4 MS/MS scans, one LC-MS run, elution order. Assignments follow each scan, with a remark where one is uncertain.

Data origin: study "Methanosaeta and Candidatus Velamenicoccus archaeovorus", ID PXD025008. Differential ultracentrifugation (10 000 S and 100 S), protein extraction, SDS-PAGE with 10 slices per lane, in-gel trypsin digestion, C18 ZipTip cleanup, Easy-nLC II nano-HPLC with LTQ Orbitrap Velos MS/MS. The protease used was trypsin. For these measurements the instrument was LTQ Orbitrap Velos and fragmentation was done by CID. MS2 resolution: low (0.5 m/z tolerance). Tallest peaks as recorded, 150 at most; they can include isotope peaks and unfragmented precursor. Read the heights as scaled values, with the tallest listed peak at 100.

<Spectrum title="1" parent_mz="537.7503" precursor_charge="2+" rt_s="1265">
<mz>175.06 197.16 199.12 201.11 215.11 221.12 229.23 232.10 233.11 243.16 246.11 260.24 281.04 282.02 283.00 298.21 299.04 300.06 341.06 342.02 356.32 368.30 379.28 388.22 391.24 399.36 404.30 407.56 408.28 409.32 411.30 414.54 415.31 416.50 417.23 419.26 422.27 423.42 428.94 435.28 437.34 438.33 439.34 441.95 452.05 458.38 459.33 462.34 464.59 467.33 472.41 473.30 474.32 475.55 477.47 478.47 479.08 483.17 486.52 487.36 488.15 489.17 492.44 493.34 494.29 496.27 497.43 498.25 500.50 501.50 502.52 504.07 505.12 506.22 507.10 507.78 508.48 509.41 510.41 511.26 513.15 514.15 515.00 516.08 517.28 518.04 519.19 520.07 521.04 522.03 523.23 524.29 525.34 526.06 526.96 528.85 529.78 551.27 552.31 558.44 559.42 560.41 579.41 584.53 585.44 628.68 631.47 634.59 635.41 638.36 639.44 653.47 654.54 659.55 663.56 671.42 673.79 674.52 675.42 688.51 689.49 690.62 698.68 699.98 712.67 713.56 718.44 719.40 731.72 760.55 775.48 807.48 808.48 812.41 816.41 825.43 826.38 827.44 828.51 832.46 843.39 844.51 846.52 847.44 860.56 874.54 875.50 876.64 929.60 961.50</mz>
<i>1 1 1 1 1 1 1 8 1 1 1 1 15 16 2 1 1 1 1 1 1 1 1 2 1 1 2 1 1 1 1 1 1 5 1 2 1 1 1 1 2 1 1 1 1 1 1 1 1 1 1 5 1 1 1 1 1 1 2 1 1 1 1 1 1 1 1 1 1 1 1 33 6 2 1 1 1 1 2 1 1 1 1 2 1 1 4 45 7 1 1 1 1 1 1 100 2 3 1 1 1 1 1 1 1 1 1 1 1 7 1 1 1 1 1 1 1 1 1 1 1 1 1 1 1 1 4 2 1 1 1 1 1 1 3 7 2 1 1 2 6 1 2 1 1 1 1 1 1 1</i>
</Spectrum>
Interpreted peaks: y2 = 232.10, b3-H2O = 282.02, y7^2+ = 388.22, b4 = 437.34, b4 M+1 = 438.33, y9^2+ = 473.30, precursor-H2O^2+ = 528.85, y5 = 551.27, y5 M+1 = 552.31, y6 = 638.36, y6 M+1 = 639.44, b8-H2O = 825.43, b8-H2O M+1 = 826.38, b8 = 843.39, b8 M+1 = 844.51
Candidate: ELGHSFGDGR
Assignment confidence: 0.95
Competing matches: nothing close

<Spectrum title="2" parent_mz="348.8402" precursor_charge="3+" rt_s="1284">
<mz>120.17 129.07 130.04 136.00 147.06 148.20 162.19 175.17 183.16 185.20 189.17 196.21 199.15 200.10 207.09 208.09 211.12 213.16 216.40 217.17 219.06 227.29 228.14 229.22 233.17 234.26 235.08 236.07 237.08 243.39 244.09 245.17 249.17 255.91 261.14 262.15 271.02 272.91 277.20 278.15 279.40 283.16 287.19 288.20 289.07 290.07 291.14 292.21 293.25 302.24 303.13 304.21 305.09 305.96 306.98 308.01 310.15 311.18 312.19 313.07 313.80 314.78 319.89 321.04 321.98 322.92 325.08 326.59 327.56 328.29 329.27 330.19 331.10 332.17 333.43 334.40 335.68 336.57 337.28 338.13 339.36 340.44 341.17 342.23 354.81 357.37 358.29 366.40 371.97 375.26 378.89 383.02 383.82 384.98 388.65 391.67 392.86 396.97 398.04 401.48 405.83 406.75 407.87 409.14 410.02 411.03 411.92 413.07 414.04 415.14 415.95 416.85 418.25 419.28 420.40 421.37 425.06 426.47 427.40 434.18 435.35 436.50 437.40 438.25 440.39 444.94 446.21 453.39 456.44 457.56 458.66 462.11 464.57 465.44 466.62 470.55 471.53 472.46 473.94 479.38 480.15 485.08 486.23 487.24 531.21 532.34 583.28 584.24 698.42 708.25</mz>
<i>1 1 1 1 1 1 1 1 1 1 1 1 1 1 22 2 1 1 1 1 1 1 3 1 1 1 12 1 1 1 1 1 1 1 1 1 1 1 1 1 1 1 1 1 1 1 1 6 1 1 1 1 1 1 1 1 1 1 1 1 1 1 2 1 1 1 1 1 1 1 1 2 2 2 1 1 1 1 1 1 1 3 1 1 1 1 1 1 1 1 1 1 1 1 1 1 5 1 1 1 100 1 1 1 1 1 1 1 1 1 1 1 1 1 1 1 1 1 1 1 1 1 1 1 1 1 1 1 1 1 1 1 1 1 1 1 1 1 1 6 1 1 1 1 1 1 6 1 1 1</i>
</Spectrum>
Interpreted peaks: a2 = 207.09, b2 = 235.08, y4^2+ = 292.21, y6^2+ = 405.83, y7^2+ = 479.38, y4 = 583.28, y4 M+1 = 584.24
Candidate: SFINPC(pam)HR
Assignment confidence: 0.85
Competing matches: another sequence or form, probability 0.15

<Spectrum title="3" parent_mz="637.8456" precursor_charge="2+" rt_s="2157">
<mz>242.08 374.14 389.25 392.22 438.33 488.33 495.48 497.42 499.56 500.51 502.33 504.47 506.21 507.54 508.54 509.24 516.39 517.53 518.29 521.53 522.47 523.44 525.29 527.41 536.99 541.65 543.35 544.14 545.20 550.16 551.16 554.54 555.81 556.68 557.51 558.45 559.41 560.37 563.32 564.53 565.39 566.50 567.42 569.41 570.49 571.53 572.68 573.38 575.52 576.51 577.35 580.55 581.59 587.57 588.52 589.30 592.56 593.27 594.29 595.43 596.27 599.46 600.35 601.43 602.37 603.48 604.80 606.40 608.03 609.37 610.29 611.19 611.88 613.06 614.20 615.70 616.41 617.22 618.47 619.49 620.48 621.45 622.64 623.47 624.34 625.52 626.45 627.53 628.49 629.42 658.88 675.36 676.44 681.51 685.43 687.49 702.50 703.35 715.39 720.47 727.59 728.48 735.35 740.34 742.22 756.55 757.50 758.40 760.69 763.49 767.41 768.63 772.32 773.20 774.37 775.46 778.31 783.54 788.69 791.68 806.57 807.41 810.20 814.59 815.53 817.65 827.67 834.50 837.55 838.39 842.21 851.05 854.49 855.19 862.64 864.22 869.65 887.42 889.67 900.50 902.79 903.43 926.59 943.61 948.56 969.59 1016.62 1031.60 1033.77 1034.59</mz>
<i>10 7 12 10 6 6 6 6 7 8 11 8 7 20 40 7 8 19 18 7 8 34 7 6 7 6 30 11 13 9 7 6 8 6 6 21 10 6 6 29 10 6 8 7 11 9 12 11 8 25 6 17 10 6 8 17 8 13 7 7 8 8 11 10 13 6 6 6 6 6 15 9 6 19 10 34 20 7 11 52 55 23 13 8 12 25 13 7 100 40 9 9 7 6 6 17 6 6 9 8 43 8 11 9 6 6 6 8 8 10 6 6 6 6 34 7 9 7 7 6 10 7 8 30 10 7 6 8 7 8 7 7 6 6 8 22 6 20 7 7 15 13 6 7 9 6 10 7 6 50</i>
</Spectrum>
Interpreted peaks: nothing assigned
Candidate: not identified

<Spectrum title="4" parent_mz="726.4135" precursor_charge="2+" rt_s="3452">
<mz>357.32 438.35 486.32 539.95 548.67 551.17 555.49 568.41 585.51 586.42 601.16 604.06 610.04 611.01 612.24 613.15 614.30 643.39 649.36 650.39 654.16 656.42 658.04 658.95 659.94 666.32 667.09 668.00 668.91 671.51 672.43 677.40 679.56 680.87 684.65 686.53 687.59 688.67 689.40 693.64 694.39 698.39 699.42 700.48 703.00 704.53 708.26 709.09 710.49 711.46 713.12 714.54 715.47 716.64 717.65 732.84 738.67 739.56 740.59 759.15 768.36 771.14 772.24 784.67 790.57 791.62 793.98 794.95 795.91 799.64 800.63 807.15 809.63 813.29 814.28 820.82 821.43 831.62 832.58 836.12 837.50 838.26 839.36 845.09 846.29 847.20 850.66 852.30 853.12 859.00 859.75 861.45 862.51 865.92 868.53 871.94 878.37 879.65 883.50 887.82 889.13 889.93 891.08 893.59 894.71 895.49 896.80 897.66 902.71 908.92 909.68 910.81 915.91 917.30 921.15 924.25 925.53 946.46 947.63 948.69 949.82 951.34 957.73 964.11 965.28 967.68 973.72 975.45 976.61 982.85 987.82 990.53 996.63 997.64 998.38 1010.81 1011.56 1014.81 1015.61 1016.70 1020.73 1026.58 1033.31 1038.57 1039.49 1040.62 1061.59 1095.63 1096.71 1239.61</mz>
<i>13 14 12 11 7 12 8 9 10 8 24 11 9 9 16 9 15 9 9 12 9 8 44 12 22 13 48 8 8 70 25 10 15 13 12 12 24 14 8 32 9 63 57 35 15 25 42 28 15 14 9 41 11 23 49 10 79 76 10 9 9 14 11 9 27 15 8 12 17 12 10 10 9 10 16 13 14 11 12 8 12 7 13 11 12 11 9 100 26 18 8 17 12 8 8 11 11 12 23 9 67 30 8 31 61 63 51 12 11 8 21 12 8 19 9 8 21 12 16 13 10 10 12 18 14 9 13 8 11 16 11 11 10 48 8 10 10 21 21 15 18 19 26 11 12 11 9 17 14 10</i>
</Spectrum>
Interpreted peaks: nothing assigned
Candidate: no peptide assigned